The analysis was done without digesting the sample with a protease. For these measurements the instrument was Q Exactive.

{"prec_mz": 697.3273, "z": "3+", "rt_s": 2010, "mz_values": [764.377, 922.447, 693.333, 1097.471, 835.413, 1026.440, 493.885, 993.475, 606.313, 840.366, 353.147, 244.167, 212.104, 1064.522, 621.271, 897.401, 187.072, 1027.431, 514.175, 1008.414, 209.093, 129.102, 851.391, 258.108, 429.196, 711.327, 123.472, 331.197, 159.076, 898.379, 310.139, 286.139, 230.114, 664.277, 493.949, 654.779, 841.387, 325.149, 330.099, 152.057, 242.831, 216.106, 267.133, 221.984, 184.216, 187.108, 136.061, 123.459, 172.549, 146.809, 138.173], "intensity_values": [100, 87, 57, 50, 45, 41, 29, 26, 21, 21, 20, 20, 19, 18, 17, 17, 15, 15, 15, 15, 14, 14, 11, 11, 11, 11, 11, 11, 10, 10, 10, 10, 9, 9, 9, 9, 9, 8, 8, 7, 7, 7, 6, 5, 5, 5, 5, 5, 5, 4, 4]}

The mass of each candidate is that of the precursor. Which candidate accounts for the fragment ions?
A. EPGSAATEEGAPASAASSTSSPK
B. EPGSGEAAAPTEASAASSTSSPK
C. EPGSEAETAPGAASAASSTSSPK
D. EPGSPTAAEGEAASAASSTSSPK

D
Matched b and y fragment ions: 9 for A, 9 for B, 11 for C and 14 for D.

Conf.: high, 99%
Peak labels: 129.10 y1-H2O, 159.08 int AS, 187.07 int EG, 209.09 b2-H2O, 212.10 int AAS-H2O, 230.11 int AAS, 244.17 y2, 258.11 int AEG, 286.14 int SPT, 331.20 y3, 353.15 b4-H2O, 606.31 y6, 693.33 y7, 711.33 b8, 764.38 y8, 835.41 y9, 840.37 b9, 851.39 y19-H2O++, 897.40 b10, 922.45 y10, 993.48 y11, 1008.41 b11-H2O, 1026.44 b11, 1064.52 y12, 1097.47 b12